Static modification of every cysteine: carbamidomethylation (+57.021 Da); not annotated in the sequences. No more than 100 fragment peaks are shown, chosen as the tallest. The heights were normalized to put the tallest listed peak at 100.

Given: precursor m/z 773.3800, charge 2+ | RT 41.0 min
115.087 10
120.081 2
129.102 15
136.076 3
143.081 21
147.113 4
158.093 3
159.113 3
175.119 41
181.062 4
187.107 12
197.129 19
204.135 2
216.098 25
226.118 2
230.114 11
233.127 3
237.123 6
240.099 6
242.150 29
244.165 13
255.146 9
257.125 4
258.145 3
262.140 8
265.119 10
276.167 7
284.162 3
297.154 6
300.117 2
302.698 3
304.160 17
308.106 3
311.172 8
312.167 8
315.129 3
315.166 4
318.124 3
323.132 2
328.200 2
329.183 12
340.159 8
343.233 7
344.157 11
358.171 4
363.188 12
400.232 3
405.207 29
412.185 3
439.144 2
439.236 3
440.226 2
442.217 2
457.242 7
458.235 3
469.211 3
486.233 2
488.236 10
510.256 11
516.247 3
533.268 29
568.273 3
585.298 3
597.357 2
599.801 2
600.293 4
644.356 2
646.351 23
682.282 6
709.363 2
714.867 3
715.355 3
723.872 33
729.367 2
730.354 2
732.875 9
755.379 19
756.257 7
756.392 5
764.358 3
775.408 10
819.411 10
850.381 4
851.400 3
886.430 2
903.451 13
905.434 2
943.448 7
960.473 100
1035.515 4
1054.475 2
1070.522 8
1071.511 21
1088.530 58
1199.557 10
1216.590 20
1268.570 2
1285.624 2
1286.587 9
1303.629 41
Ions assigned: a2 = 115.087, b2 = 143.081, y1-NH3 = 158.093, internal VS-CO = 159.113, y1 = 175.119, internal VS = 187.107, internal SQ = 216.098, internal QT = 230.114, b3 = 242.150, internal QQ = 257.125, internal AVS = 258.145, internal VSQ-H2O = 297.154, y2 = 304.160, b4-H2O = 311.172, internal QGE = 315.129, internal VSQ = 315.166, b4 = 329.183, internal SQQ = 344.157, y3 = 405.207, b5 = 457.242, y4 = 533.268, b6-NH3 = 568.273, b6 = 585.298, y10-H2O 2+ = 599.801, y5 = 646.351, y6-H2O = 756.392, y7-NH3 = 886.430, y7 = 903.451, y8-NH3 = 943.448, y8 = 960.473, y9-H2O = 1070.522, y9-NH3 = 1071.511, y9 = 1088.530, y10-NH3 = 1199.557, y10 = 1216.590, y11-H2O = 1285.624, y11-NH3 = 1286.587, y11 = 1303.629
Hits:
- AAVSQQGEQLQTER as its M+1 isotope (probable, 90%)
Molecular formula: C62H105N21O25; Calculated mass: 1543.7590 Da; Intensity explained: 64%; Bond coverage: 11 of 13; From protein: FYVE and coiled-coil domain-containing protein 1 (FYCO1, Q9BQS8); Taxon: Homo sapiens; Measured neutral mass: 1544.745 Da (M+1 peak); Order taken from the database: E8-Q9

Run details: The analysed material came from Homo sapiens. Recorded for this sample: strain: OVISE; material: cultured cells; genotype: ARID1A mutant with tet-inducible wild-type ARID1A; treatment: doxycycline (ARID1A induction); dose: 1 µg/ml; time: 96 h; medium: RPMI 1640 with 10% fetal calf serum. Enzymatic digestion was performed using trypsin. The spectra were recorded with HCD fragmentation.